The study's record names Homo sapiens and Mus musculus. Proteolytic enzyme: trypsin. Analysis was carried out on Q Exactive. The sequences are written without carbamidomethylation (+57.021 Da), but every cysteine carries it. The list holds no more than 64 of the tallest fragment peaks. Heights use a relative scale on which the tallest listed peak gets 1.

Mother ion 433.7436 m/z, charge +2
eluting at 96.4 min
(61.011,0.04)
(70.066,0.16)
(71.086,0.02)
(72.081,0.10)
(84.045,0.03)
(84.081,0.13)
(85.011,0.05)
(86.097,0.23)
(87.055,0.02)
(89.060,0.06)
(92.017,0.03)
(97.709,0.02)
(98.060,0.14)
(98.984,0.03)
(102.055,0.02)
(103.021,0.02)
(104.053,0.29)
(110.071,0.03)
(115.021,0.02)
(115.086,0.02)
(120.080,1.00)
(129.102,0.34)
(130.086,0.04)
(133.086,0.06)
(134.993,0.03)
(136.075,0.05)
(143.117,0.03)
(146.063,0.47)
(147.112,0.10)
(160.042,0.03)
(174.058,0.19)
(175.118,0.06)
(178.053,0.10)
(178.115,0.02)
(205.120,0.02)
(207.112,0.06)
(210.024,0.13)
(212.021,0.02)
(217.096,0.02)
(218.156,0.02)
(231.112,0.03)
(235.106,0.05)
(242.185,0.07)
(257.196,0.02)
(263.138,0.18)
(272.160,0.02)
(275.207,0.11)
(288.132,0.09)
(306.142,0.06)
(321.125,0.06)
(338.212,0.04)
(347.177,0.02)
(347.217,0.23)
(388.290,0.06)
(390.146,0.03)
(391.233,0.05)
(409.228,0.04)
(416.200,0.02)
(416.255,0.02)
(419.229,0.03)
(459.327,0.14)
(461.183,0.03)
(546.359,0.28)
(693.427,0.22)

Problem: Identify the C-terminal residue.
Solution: Lysine, K.

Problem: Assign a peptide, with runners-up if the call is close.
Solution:
1) [+42.0106]-MFSALKK (confident, 99%)

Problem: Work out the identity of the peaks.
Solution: 147.11 = y1+; 275.21 = y2+; 388.29 = y3+; 459.33 = y4+; 546.36 = y5+; 693.43 = y6+; 347.22 = y6++; 174.06 = b1+; 321.13 = b2+; 129.10 = y1-H2O+; 130.09 = y1-NH3+; 257.20 = y2-H2O+; 338.21 = y6-H2O++; 390.15 = b3-H2O+; 461.18 = b4-H2O+; 146.06 = a1+; 207.11 = internal FS-CO; 217.10 = internal FS-H2O; 235.11 = internal FS; 242.19 = internal LK; 272.16 = internal SAL; 288.13 = internal FSA-H2O; 306.14 = internal FSA; 419.23 = internal FSAL; 84.08 = imm(K-NH3); 86.10 = imm(L/I); 104.05 = imm(M); 120.08 = imm(F)

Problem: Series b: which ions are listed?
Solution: b1 and b2.

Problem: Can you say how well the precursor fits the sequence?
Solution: Taking 433.7439 as the calculated m/z, the error equals -0.6 ppm.

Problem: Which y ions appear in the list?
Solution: y1, y2, y3, y4, y5 and y6.